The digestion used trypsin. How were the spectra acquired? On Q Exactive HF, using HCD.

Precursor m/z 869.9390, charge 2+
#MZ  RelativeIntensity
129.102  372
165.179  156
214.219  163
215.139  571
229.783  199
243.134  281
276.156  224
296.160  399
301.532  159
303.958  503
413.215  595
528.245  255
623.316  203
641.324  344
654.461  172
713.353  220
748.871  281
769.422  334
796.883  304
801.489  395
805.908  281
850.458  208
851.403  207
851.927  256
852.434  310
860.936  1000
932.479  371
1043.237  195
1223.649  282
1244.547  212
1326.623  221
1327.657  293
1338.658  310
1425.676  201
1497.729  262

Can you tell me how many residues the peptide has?
Residue count: 14.

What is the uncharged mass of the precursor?
The neutral mass is 1737.863 Da, from (m/z − 1.00728) × 2.

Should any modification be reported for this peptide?
None to report.

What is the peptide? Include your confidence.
{"EIASDYKYKLDHEK": 0.99}

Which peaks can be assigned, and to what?
129.102 -> y1-H2O, 215.139 -> a2, 243.134 -> b2, 276.156 -> y2, 296.160 -> b3-H2O, 413.215 -> y3, 528.245 -> y4, 623.316 -> y5-H2O, 641.324 -> y5, 713.353 -> y11 2+, 748.871 -> y12 2+, 769.422 -> y6, 796.883 -> b13 2+, 860.936 -> p-H2O 2+, 932.479 -> y7, 1223.649 -> y9, 1338.658 -> y10